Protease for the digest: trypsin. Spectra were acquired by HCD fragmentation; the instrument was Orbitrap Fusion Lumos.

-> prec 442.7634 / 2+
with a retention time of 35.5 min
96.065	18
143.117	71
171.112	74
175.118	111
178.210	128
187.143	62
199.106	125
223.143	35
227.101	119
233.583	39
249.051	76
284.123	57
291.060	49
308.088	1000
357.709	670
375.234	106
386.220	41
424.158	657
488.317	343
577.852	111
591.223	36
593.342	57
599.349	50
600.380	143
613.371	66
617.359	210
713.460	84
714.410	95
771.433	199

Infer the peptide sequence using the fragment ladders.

Precursor m/z 442.7634 at 2+ works out to 883.512 Da neutral mass.

y series, C-terminal residue first, counted from water plus a proton (19.018):
y1 175.118: +156.100 = R
y3 375.234: +200.116 = a gap that could be L/I + S, or T + V
y4 488.317: +113.083 = L/I
y5 617.359: +129.042 = E
y6 714.410: +97.051 = P
y7 771.433: +57.023 = G
Gap from the last y ion to MH+: 113.09 = L/I

That gives LGPEL[200.116]R; these steps do not settle the rest. L is written for L/I.

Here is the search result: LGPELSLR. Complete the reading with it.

The gap of 200.116 is SL, calculated 200.116.
Calculated mass 883.513 Da; observed 883.512 Da.

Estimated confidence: very strong, 99%
Labelled peaks: 175.118: y1, 375.234: y3, 488.317: y4, 617.359: y5, 714.410: y6, 357.709: y6(2+), 771.433: y7, 386.220: y7(2+), 171.112: b2, 599.349: y5-H2O, 143.117: a2, 199.106: int(PE-CO), 227.101: int(PE), 284.123: int(GPE)